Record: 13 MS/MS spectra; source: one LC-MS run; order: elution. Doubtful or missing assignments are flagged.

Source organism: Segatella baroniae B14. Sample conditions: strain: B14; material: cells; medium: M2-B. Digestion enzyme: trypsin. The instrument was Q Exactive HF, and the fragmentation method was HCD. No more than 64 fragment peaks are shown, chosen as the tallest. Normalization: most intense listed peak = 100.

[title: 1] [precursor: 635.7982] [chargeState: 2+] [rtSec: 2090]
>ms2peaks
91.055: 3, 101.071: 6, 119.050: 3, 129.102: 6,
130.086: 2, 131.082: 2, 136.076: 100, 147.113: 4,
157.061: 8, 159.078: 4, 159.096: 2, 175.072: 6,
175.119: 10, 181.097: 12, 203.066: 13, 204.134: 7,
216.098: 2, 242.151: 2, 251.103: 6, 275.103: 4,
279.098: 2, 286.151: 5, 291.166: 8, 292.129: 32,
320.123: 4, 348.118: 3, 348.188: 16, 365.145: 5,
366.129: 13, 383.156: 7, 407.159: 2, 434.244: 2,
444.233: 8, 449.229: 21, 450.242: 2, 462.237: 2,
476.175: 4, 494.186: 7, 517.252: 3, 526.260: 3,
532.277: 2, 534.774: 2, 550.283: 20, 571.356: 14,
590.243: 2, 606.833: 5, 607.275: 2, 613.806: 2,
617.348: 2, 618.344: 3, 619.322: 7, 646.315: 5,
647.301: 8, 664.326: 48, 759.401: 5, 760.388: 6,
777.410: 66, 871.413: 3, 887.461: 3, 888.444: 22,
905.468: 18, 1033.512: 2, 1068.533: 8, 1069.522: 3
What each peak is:
- 147.113: y1
- 204.134: y2
- 291.166: y3
- 348.188: y4
- 550.283: y6
- 664.326: y7
- 777.410: y8
- 905.468: y9
- 1068.533: y10
- 534.774: y10^2
- 203.066: b2
- 366.129: b3
- 494.186: b4
- 607.275: b5
- 129.102: y1-H2O
- 130.086: y1-NH3
- 532.277: y6-H2O
- 646.315: y7-H2O
- 647.301: y7-NH3
- 759.401: y8-H2O
- 760.388: y8-NH3
- 887.461: y9-H2O
- 888.444: y9-NH3
- 444.233: y9-H2O^2
- 526.260: y10-NH3^2
- 348.118: b3-H2O
- 476.175: b4-H2O
- 590.243: b5-NH3
- 175.072: a2
- 216.098: int NT
- 242.151: int QL
- 251.103: int DY-CO
- 279.098: int DY
- 292.129: int YQ
- 407.159: int DYQ
- 101.071: immonium Q
- 136.076: immonium Y
Best candidate: SDYQLNTTGSGK (near certain, 99%)

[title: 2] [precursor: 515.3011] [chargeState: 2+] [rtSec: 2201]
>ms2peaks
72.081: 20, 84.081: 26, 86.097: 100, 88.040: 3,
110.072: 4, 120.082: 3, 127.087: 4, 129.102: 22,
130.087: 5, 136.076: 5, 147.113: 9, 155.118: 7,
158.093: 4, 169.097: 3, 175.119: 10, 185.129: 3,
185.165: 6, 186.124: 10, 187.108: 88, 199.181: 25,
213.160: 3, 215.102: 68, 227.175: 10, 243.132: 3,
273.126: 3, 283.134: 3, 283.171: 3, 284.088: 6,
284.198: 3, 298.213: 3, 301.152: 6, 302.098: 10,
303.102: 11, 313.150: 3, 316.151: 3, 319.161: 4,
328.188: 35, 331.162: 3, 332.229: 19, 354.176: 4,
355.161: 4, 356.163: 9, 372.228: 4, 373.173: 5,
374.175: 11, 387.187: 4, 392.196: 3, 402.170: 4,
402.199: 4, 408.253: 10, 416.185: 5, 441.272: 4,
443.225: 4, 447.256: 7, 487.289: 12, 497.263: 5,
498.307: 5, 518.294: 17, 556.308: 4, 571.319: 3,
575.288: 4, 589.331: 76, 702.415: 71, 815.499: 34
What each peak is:
- 147.113: y1
- 332.229: y3
- 447.256: y4
- 518.294: y5
- 589.331: y6
- 702.415: y7
- 815.499: y8
- 408.253: y8^2
- 215.102: b2
- 328.188: b3
- 441.272: b4
- 129.102: y1-H2O
- 130.087: y1-NH3
- 571.319: y6-H2O
- 88.040: a1
- 187.108: a2
- 185.129: int IA
- 185.165: int VI-CO
- 186.124: int GK
- 199.181: int II-CO
- 213.160: int VI
- 227.175: int II
- 298.213: int IIA
- 301.152: int DGK
- 72.081: immonium V
- 84.081: immonium K-NH3
- 86.097: immonium L/I
Best candidate: DVIIAADGKK (near certain, 99%)

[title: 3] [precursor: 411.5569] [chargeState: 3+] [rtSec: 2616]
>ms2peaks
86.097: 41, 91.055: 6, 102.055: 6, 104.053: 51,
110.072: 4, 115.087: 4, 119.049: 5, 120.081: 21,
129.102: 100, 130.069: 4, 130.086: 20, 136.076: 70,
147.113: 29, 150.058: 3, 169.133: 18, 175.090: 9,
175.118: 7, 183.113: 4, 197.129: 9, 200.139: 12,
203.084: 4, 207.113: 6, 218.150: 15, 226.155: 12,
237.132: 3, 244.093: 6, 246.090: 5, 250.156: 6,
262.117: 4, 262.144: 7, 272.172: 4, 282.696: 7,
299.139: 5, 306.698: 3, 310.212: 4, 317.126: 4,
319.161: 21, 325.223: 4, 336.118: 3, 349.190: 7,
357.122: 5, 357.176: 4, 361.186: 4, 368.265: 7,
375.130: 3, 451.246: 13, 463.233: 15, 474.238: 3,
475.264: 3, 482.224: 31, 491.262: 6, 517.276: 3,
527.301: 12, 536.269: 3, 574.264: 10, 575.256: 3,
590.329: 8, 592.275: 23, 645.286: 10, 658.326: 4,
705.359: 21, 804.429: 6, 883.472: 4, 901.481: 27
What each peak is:
- 147.113: y1
- 218.150: y2
- 349.190: y3
- 463.233: y4
- 592.275: y5
- 705.359: y6
- 804.429: y7
- 901.481: y8
- 451.246: y8^2
- 203.084: b2
- 527.301: b5
- 883.472: b8
- 129.102: y1-H2O
- 130.086: y1-NH3
- 200.139: y2-H2O
- 574.264: y5-H2O
- 175.090: a2
- 310.212: int PVL
- 317.126: int NMA
- 325.223: int KPV
- 357.122: int ENM-H2O
- 357.176: int LEN
- 375.130: int ENM
- 86.097: immonium L/I
- 102.055: immonium E
- 104.053: immonium M
Best candidate: MAKPVLENMAK via the M+1 peak (near certain, 99%)

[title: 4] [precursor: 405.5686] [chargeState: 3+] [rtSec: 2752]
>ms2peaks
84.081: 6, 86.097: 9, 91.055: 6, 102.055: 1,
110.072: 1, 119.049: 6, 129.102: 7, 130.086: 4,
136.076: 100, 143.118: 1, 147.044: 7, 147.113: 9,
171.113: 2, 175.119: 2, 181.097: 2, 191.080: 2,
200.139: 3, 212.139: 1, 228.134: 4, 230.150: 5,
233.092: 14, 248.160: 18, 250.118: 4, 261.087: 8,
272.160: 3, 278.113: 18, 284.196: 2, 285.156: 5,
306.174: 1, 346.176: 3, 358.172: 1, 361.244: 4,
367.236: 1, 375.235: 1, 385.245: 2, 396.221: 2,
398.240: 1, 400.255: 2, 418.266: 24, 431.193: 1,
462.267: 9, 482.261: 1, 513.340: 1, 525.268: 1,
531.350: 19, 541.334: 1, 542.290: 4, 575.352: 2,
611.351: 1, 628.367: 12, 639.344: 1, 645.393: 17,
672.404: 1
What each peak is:
- 175.119: y1
- 375.235: y3
- 462.267: y4
- 575.352: y5
- 672.404: y6
- 542.290: b5
- 639.344: b6
- 396.221: b4-NH3
- 525.268: b5-NH3
- 611.351: a6
- 84.081: immonium K-NH3
- 86.097: immonium L/I
- 102.055: immonium E
Best candidate: KGINEPLSSIR via the M+1 peak (very likely, 90%)

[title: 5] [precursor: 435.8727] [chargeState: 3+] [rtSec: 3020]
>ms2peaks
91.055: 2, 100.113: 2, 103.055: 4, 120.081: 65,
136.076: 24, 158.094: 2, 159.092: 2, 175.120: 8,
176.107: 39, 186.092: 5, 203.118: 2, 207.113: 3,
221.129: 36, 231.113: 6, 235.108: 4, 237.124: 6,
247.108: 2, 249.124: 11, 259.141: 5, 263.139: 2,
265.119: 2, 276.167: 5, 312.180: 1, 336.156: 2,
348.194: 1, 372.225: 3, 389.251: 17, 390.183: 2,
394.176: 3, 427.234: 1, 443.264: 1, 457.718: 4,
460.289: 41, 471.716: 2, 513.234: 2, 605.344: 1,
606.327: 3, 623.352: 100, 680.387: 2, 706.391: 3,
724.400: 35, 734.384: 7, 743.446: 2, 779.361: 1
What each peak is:
- 263.139: y2
- 779.361: b7
- 390.183: b7^2
- 471.716: b8^2
- 513.234: b9-H2O^2
- 120.081: immonium F
- 136.076: immonium Y
Best candidate: VGQHHYGYTPF (long shot, 25%)

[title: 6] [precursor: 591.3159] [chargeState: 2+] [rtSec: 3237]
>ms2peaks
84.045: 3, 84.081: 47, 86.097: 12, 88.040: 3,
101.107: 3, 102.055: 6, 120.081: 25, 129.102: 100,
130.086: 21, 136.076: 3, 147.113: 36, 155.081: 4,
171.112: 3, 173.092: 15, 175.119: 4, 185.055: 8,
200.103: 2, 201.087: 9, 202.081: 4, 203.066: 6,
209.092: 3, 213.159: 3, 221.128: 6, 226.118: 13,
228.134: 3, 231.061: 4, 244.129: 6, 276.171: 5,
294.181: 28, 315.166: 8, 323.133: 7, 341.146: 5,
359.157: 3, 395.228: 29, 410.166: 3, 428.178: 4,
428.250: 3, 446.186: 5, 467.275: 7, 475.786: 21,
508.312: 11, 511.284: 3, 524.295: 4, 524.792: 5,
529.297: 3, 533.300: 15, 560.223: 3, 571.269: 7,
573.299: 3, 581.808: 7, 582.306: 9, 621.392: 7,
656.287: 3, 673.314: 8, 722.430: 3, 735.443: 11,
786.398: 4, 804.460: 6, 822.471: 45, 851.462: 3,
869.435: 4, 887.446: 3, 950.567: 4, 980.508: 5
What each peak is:
- 147.113: y1
- 294.181: y2
- 395.228: y3
- 508.312: y4
- 621.392: y5
- 735.443: y6
- 822.471: y7
- 950.567: y8
- 475.786: y8^2
- 533.300: y9^2
- 231.061: b2
- 359.157: b3
- 446.186: b4
- 673.314: b6
- 786.398: b7
- 887.446: b8
- 129.102: y1-H2O
- 130.086: y1-NH3
- 276.171: y2-H2O
- 804.460: y7-H2O
- 467.275: y8-NH3^2
- 524.295: y9-H2O^2
- 524.792: y9-NH3^2
- 341.146: b3-H2O
- 428.178: b4-H2O
- 656.287: b6-NH3
- 869.435: b8-H2O
- 88.040: a1
- 203.066: a2
- 581.808: prec-H2O^2
- 582.306: prec-NH3^2
- 202.081: int SN
- 228.134: int NL
- 244.129: int DK
- 315.166: int SNL
- 428.250: int SNLL
- 84.081: immonium K-NH3
- 86.097: immonium L/I
- 101.107: immonium K
- 120.081: immonium F
Best candidate: DDKSNLLTFK via the M+1 peak (near certain, 99%)

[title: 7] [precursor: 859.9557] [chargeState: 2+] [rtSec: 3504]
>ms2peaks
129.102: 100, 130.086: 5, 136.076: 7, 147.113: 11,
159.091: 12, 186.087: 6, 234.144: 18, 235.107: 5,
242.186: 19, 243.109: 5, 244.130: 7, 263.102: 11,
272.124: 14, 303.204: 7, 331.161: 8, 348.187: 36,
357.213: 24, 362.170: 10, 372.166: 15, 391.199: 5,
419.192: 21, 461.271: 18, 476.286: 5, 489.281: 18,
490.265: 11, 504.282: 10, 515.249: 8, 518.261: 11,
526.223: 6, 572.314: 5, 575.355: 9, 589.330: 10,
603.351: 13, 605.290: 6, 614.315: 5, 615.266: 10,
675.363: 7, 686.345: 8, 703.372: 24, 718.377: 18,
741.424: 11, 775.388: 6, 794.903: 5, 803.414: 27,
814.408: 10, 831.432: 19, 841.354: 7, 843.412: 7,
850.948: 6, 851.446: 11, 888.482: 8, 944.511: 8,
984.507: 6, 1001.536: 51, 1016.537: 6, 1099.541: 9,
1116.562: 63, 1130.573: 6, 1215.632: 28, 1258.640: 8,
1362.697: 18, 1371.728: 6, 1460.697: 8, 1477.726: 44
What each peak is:
- 147.113: y1
- 234.144: y2
- 348.187: y3
- 461.271: y4
- 589.330: y5
- 703.372: y6
- 831.432: y7
- 944.511: y8
- 1001.536: y9
- 1116.562: y10
- 1215.632: y11
- 1362.697: y12
- 1477.726: y13
- 803.414: y14^2
- 242.186: b2
- 357.213: b3
- 504.282: b4
- 603.351: b5
- 718.377: b6
- 888.482: b8
- 1016.537: b9
- 1130.573: b10
- 1258.640: b11
- 1371.728: b12
- 129.102: y1-H2O
- 130.086: y1-NH3
- 331.161: y3-NH3
- 686.345: y6-NH3
- 814.408: y7-NH3
- 984.507: y9-NH3
- 1099.541: y10-NH3
- 1460.697: y13-NH3
- 794.903: y14-NH3^2
- 476.286: a4
- 575.355: a5
- 850.948: prec-H2O^2
- 851.446: prec-NH3^2
- 235.107: int DF-CO
- 243.109: int QN
- 244.130: int KD
- 263.102: int DF
- 272.124: int VDG
- 362.170: int DFV
- 391.199: int KDF
- 419.192: int FVDG
- 490.265: int KDFV
Best candidate: IKDFVDGLQNQINSK (near certain, 99%)

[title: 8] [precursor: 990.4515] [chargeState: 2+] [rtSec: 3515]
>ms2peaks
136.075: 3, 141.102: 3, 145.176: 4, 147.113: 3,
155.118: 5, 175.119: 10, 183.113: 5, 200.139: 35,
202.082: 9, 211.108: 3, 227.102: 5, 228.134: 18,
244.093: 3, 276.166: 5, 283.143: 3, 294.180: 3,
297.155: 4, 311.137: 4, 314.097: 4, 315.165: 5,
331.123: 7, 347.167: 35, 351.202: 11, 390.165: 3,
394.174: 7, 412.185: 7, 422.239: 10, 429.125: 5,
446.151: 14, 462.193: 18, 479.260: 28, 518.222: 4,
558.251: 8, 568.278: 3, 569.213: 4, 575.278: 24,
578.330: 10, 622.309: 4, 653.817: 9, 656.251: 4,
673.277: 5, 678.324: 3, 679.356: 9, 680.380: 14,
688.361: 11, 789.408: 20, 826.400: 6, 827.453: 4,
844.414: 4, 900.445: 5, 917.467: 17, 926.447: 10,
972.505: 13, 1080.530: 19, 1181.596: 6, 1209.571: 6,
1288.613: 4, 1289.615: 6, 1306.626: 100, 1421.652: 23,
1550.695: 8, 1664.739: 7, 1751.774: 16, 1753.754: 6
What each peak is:
- 175.119: y1
- 347.167: y3
- 462.193: y4
- 575.278: y5
- 688.361: y6
- 789.408: y7
- 917.467: y8
- 1080.530: y9
- 1209.571: y10
- 1306.626: y11
- 653.817: y11^2
- 1421.652: y12
- 1550.695: y13
- 1664.739: y14
- 1751.774: y15
- 228.134: b2
- 315.165: b3
- 558.251: b5
- 673.277: b6
- 900.445: y8-NH3
- 1288.613: y11-H2O
- 211.108: b2-NH3
- 297.155: b3-H2O
- 412.185: b4-NH3
- 656.251: b6-NH3
- 200.139: a2
- 202.082: int SN
- 227.102: int PE
- 244.093: int NE
- 331.123: int SNE
- 390.165: int PEY
- 446.151: int SNED
- 518.222: int PEYQ
- 136.075: immonium Y
- 1289.615: y11-H2O M+1
Best candidate: NISNEDPEYQTIIDGDR via the M+1 peak (near certain, 99%)

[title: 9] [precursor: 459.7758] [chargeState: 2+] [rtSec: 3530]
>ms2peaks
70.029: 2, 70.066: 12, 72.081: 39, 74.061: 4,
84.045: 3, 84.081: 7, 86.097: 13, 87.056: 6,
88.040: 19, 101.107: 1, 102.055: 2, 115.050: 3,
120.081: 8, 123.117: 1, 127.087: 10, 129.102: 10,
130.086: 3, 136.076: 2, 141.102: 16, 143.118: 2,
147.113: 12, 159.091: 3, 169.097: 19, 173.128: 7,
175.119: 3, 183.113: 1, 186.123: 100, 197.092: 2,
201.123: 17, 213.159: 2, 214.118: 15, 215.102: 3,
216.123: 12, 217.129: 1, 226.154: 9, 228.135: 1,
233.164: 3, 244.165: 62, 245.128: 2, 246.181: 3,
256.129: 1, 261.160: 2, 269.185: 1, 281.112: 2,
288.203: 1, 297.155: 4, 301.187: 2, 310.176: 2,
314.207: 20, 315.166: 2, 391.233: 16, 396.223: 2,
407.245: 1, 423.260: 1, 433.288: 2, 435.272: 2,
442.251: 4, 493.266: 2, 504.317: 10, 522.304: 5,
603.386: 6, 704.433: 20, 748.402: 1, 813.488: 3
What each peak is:
- 147.113: y1
- 244.165: y2
- 391.233: y3
- 504.317: y4
- 603.386: y5
- 704.433: y6
- 214.118: b2
- 315.166: b3
- 129.102: y1-H2O
- 130.086: y1-NH3
- 226.154: y2-H2O
- 197.092: b2-NH3
- 297.155: b3-H2O
- 396.223: b4-H2O
- 87.056: a1
- 186.123: a2
- 173.128: int VT-CO
- 183.113: int VT-H2O
- 201.123: int VT
- 213.159: int VL
- 233.164: int LF-CO
- 245.128: int FP
- 261.160: int LF
- 314.207: int TVL
- 70.066: immonium P
- 72.081: immonium V
- 74.061: immonium T
- 84.081: immonium K-NH3
- 86.097: immonium L/I
- 101.107: immonium K
- 120.081: immonium F
Best candidate: NVTVLFPK via the M+1 peak (near certain, 99%)

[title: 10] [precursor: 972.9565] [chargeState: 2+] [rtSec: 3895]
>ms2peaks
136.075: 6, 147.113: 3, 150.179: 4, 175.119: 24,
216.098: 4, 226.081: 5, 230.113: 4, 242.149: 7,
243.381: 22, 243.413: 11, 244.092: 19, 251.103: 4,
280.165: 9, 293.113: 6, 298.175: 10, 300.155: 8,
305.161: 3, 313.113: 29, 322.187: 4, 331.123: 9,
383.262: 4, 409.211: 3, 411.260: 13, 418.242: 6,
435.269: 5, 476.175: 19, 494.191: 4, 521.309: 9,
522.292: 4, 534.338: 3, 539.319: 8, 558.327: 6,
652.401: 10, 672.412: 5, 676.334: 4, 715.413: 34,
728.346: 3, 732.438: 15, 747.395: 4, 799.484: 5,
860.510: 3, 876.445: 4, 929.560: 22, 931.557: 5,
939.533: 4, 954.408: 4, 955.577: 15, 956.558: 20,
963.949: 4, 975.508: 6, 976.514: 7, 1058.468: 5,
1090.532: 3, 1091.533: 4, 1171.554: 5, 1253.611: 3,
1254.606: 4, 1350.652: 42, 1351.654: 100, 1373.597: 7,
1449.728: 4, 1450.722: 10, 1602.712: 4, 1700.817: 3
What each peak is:
- 175.119: y1
- 747.395: y7
- 876.445: y8
- 975.508: y9
- 1090.532: y10
- 1253.611: y11
- 1350.652: y12
- 1449.728: y13
- 244.092: b2
- 331.123: b3
- 494.191: b4
- 226.081: b2-H2O
- 313.113: b3-H2O
- 476.175: b4-H2O
- 216.098: a2
- 136.075: immonium Y
- 976.514: y9 M+1
- 1091.533: y10 M+1
- 1254.606: y11 M+1
- 1351.654: y12 M+1
- 1450.722: y13 M+1
Best candidate: NESYVPYDVETSIGVDR via the M+2 peak (near certain, 99%)

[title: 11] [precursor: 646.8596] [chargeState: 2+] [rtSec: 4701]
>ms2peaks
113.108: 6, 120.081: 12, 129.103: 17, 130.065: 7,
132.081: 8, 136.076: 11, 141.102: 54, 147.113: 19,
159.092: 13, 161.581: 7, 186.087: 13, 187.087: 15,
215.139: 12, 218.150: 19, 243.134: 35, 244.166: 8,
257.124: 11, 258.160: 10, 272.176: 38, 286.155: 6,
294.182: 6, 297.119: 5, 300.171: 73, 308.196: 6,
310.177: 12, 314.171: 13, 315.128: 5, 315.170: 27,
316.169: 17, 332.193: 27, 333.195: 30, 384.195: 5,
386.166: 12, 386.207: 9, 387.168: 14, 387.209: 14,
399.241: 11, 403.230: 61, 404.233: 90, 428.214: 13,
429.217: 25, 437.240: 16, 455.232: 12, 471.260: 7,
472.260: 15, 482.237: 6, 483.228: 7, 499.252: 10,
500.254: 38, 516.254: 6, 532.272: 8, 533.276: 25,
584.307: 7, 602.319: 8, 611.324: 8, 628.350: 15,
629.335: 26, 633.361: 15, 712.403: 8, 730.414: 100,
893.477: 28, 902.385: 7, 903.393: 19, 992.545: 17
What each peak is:
- 147.113: y1
- 294.182: y2
- 633.361: y5
- 730.414: y6
- 893.477: y7
- 992.545: y8
- 300.171: b2
- 399.241: b3
- 129.103: y1-H2O
- 712.403: y6-H2O
- 272.176: a2
- 308.196: int PPI
- 437.240: int PPIE
- 471.260: int YPPI
- 584.307: int PPIEF
- 120.081: immonium F
- 136.076: immonium Y
- 159.092: immonium W
Best candidate: IWVYPPIEFK via the M+1 peak (near certain, 99%)

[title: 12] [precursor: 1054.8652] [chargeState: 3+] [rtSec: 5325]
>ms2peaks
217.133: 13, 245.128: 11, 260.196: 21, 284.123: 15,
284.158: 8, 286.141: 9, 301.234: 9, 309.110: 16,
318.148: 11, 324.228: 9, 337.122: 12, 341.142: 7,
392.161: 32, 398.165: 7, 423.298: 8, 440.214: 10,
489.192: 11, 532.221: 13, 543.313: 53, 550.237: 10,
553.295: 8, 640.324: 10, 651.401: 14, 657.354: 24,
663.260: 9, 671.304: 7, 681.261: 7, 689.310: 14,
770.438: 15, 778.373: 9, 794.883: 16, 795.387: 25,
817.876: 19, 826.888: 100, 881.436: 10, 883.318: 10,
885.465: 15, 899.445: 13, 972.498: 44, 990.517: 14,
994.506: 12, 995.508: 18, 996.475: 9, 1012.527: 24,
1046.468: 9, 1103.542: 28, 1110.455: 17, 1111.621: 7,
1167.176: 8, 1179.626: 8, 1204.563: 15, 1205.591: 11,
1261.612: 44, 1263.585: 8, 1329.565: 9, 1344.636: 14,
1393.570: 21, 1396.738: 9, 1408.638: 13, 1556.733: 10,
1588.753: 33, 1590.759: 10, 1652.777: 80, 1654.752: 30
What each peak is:
- 260.196: y2
- 543.313: y5
- 657.354: y6
- 770.438: y7
- 885.465: y8
- 972.498: y9
- 1103.542: y10
- 1261.612: y12
- 1408.638: y13
- 778.373: y14^2
- 1652.777: y15
- 826.888: y15^2
- 689.310: b7
- 899.445: b9
- 1012.527: b10
- 1396.738: b14
- 640.324: y6-NH3
- 794.883: y15-CH4SO^2
- 817.876: y15-H2O^2
- 1179.626: y22-H2O^2
- 284.158: b3-H2O
- 671.304: b7-H2O
- 881.436: b9-H2O
- 994.506: b10-H2O
- 995.508: b10-NH3
- 217.133: int PF-CO
- 245.128: int PF
- 284.123: int PAD
- 286.141: int LDG
- 324.228: int PLI
- 392.161: int PFM(+15.99)
- 398.165: int NPAD
- 423.298: int PLIV
- 440.214: int NDPL
- 550.237: int PFM(+15.99)GT
- 795.387: y15-CH4SO^2 M+1
Best candidate: SLTASNDPLIVLDGIPFM(+15.99)GTMSDINPADIK via the M+1 peak (near certain, 99%)

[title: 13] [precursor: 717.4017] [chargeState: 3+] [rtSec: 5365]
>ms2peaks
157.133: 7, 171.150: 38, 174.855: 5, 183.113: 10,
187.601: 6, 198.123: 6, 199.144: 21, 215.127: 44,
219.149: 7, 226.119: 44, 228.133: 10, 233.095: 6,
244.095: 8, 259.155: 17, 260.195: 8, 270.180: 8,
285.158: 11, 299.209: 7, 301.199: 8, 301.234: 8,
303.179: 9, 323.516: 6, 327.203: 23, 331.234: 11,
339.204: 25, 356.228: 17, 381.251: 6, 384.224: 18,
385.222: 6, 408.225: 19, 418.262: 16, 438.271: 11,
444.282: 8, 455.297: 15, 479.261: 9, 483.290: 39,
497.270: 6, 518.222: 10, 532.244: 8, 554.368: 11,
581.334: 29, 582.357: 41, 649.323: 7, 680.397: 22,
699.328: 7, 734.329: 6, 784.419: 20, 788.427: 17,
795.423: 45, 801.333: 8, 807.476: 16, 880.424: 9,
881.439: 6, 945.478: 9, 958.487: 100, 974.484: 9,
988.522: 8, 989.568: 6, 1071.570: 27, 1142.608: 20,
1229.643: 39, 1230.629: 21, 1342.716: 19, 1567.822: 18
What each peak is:
- 260.195: y2
- 331.234: y3
- 418.262: y4
- 581.334: y5
- 680.397: y6
- 795.423: y7
- 958.487: y8
- 1071.570: y9
- 1142.608: y10
- 1229.643: y11
- 1342.716: y12
- 1567.822: y14
- 784.419: y14^2
- 199.144: b2
- 270.180: b3
- 327.203: b4
- 483.290: b6
- 582.357: b7
- 807.476: b9
- 989.568: b11-H2O
- 171.150: a2
- 299.209: a4
- 455.297: a6
- 554.368: a7
- 198.123: int PQ-CO
- 226.119: int PQ
- 228.133: int VAG
- 285.158: int AGVG
- 339.204: int PQL
- 438.271: int VPQL
- 497.270: int PQLSA
Best candidate: VVAGVGVPQLSAIYDVYSALK via the M+1 peak (near certain, 99%)